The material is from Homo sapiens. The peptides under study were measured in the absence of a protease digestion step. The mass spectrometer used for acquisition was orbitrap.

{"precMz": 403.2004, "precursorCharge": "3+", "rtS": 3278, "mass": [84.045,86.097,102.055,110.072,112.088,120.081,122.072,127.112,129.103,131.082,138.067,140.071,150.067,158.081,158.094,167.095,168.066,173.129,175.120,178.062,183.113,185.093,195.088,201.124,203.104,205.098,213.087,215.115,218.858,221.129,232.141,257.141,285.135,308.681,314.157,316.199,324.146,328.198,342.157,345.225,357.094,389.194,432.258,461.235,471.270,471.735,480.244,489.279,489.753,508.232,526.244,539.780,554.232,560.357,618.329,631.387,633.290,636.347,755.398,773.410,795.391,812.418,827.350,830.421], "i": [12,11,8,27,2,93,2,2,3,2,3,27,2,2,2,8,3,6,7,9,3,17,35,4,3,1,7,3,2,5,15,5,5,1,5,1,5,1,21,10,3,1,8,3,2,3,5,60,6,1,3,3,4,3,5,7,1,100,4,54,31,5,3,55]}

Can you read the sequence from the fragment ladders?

The 3+ precursor ion, m/z 403.2004, has neutral mass 1206.579 Da.

y ladder from the C-terminus, baseline water + proton = 19.018:
y1 175.120: +156.102 = R
y2 232.141: +57.021 = G
y3 345.225: +113.084 = L/I
y4 432.258: +87.033 = S
y5 489.279: +57.021 = G
y6 636.347: +147.068 = F
y7 773.410: +137.063 = H
y8 830.421: +57.011 = G
Delta (MH+ - last y): 377.17 = a gap of unknown composition

Combined: [gap 377.17]GHFGSLGR. These steps give only the mass of each gap. Any L could be I.

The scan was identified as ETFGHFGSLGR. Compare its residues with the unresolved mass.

Gap 377.17 -> ETF (377.159)
Total: 1206.578 Da calculated, 1206.579 Da from the precursor.

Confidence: almost certain, 99%
Peak assignments:
m/z 84.045: imm E-H2O
m/z 86.097: imm L/I
m/z 102.055: a1
m/z 110.072: imm H
m/z 112.088: imm R-NH3
m/z 120.081: imm F
m/z 158.094: y1-NH3
m/z 167.095: internal GH-CO
m/z 173.129: internal SL-CO
m/z 175.120: y1
m/z 183.113: internal SL-H2O
m/z 195.088: internal GH
m/z 201.124: internal SL
m/z 203.104: a2
m/z 205.098: internal FG
m/z 213.087: b2-H2O
m/z 215.115: y2-NH3
m/z 232.141: y2
m/z 257.141: internal HF-CO
m/z 285.135: internal HF
m/z 328.198: y3-NH3
m/z 342.157: internal FGH
m/z 345.225: y3
m/z 432.258: y4
m/z 471.270: y5-H2O
m/z 480.244: y9-H2O++
m/z 489.279: y5
m/z 508.232: b10-H2O++
m/z 539.780: y10++
m/z 554.232: b5-H2O
m/z 618.329: y6-H2O
m/z 636.347: y6
m/z 755.398: y7-H2O
m/z 773.410: y7
m/z 812.418: y8-H2O
m/z 830.421: y8